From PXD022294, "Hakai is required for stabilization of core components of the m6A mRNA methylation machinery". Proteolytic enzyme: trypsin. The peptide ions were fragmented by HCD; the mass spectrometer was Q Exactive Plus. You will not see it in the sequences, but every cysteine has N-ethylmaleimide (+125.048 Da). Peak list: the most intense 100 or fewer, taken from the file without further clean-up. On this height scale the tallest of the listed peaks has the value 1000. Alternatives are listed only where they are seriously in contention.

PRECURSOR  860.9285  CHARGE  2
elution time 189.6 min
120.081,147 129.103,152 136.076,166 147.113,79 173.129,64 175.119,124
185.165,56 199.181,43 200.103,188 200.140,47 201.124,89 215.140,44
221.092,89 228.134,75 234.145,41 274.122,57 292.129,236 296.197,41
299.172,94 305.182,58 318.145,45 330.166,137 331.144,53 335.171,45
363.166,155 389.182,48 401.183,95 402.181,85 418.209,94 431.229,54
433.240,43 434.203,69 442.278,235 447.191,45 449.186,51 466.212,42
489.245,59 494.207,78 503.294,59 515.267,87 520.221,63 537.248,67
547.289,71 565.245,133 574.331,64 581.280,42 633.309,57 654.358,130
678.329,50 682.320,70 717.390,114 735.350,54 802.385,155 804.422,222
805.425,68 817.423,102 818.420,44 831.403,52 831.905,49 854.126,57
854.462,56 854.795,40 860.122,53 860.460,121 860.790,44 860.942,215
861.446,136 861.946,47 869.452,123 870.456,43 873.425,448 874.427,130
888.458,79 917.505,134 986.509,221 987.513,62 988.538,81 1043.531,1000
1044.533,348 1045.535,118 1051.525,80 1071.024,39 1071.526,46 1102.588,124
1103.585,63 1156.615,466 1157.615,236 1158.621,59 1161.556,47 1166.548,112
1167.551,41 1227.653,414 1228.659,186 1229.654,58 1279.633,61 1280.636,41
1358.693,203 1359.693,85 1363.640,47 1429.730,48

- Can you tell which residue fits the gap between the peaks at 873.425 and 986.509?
  Difference 113.084, in line with leucine or isoleucine (L/I) (residue mass 113.084).

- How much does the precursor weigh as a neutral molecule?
  First m/z − 1.00728, then × 2: 1719.842 Da.

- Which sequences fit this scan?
  YGAAMALGIACAGTGLR [99%]

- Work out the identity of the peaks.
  [(136.076, "imm Y"), (175.119, "y1"), (200.103, "int GAA"), (221.092, "b2"), (274.122, "b3-H2O"), (292.129, "b3"), (331.144, "int GAAM"), (335.171, "a4"), (363.166, "b4"), (466.212, "a5"), (494.207, "b5"), (503.294, "y5"), (537.248, "a6"), (565.245, "b6"), (574.331, "y6"), (678.329, "b7"), (735.350, "b8"), (802.385, "y7"), (873.425, "y8"), (874.427, "y8 13C"), (986.509, "y9"), (987.513, "y9 13C"), (1043.531, "y10"), (1044.533, "y10 13C"), (1045.535, "y10 13C2"), (1156.615, "y11"), (1157.615, "y11 13C"), (1158.621, "y11 13C2"), (1227.653, "y12"), (1228.659, "y12 13C"), (1229.654, "y12 13C2"), (1358.693, "y13"), (1359.693, "y13 13C"), (1429.730, "y14")]